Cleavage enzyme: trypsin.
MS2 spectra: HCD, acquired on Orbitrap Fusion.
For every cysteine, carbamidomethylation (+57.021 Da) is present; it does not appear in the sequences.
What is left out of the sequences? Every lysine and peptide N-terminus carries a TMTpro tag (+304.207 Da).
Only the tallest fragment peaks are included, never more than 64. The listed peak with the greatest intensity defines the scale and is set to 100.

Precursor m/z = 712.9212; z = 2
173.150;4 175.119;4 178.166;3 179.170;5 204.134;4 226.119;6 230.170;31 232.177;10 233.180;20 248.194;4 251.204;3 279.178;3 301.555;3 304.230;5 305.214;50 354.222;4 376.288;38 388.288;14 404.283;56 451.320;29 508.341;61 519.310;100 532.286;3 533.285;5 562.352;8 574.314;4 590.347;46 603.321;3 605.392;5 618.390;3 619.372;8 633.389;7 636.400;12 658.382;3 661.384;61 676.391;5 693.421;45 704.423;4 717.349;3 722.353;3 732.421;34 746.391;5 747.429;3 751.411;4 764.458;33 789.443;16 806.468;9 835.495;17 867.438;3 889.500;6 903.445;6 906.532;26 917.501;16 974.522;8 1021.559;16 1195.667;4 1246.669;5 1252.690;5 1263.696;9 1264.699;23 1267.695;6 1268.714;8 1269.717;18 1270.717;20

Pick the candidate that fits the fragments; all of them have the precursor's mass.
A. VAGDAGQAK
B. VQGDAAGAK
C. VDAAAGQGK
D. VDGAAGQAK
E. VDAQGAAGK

The answer is VDAAAGQGK, option C. Series b and y, matched ions: 5 for A, 4 for B, 16 for C, 7 for D and 11 for E.

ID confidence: very strong
Marked peaks: 305.214 whole tag, 376.288 a1, 404.283 b1, 451.320 y1, 508.341 y2, 519.310 b2, 562.352 a3, 590.347 b3, 618.390 y3-H2O, 619.372 y3-NH3, 633.389 a4, 636.400 y3, 661.384 b4, 676.391 y4-NH3, 693.421 y4, 704.423 a5, 732.421 b5, 747.429 y5-NH3, 764.458 y5, 789.443 b6, 835.495 y6, 889.500 y7-NH3, 906.532 y7, 917.501 b7, 974.522 b8, 1021.559 y8